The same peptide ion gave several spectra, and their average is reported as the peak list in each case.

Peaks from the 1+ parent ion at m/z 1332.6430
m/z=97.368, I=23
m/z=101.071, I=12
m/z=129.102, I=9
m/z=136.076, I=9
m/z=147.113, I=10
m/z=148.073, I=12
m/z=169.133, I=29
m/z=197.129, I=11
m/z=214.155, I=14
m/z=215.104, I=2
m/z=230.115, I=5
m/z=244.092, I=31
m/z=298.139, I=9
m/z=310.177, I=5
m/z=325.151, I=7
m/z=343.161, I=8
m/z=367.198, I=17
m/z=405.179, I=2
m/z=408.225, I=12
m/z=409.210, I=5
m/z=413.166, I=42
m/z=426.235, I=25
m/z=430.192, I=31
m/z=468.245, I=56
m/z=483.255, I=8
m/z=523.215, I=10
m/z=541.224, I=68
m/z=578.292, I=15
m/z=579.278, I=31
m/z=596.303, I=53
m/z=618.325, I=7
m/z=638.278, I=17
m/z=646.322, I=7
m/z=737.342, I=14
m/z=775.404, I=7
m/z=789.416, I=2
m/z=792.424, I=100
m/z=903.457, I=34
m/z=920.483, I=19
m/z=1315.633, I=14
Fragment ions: y1 +K = 147.113, y2 +Y = 310.177, y3 +G = 367.198, y4 +T = 468.245, y5 +Q = 596.303, y7 +PV = 792.424, y8 +Q = 920.483, b3 +Q[Gln->pyro-Glu]SV = 298.139, b4 +D = 413.166, b5 +Q = 541.224, b6 +P = 638.278, b7 +V = 737.342, y1-H2O = 129.102, y7-NH3 = 775.404, y8-NH3 = 903.457, int. PV-CO = 169.133, int. PV = 197.129, int. VD = 215.104, int. QT = 230.115, int. DQ = 244.092, int. VDQ = 343.161, int. PVQT = 426.235, int. SVDQ = 430.192, int. PVQTG = 483.255, int. PVQTGY = 646.322, imm. Q = 101.071, imm. Y = 136.076
Best match: Q[Gln->pyro-Glu]SVDQPVQTGYK
Match probability: 99%
Next best: none
Modifications: cyclisation to pyroglutamate on Q1
Matched intensity: 80%
Bonds covered: 9 of 11
From protein: ATP synthase subunit alpha (atpA, P0ABB0)
Position in protein: 140-151
Protein's organism: Escherichia coli
Stretches of unproven order: Q1-V3

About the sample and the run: The sample analysed here came from Escherichia coli. Fragmentation = HCD.